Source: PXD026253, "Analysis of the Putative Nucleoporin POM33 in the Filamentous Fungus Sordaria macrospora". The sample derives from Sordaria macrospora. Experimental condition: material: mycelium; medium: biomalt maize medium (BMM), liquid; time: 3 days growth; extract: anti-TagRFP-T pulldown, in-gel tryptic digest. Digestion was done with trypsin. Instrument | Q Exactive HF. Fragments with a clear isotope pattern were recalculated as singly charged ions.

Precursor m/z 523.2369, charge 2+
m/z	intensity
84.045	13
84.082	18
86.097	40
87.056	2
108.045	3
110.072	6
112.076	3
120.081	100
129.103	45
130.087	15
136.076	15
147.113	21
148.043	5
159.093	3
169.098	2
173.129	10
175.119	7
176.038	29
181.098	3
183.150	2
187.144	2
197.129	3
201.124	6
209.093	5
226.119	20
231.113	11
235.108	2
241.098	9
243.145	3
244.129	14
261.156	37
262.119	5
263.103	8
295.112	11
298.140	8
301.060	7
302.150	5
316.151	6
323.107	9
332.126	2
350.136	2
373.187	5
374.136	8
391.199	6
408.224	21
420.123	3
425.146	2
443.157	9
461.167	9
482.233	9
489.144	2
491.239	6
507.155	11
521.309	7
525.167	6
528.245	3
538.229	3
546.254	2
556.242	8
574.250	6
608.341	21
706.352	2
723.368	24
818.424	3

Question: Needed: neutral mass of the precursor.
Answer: Subtract 1.00728 from the m/z and multiply the result by 2: 1044.459 Da.

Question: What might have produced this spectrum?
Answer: [Formyl]-M[Oxidation]FDSLFNK
P(correct): 0.90

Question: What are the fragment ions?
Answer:
  147.11 y1+
  261.16 y2+
  408.22 y3+
  521.31 y4+
  608.34 y5+
  723.37 y6+
  176.04 b1+
  323.11 b2+
  525.17 b4+
  129.10 y1-H2O+
  130.09 y1-NH3+
  243.15 y2-H2O+
  244.13 y2-NH3+
  391.20 y3-NH3+
  374.14 b3-CH4SO+
  420.12 b3-H2O+
  461.17 b4-CH4SO+
  507.16 b4-H2O+
  574.25 b5-CH4SO+
  148.04 a1+
  295.11 a2+
  491.24 prec-CH4SO++
  173.13 int SL-CO
  201.12 int SL
  235.11 int FD-CO
  262.12 int FN
  263.10 int FD
  298.14 int DSL-H2O
  316.15 int DSL
  332.13 int FDS-H2O
  350.14 int FDS
  84.08 imm K-NH3
  86.10 imm L/I
  87.06 imm N
  120.08 imm F

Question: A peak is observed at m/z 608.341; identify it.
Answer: The peak at m/z 608.341 is assigned to y5+, which represents the last 5 residues (SLFNK), charge 1+.

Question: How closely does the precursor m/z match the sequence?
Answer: The deviation from the calculated m/z of 523.2366 is +0.6 ppm.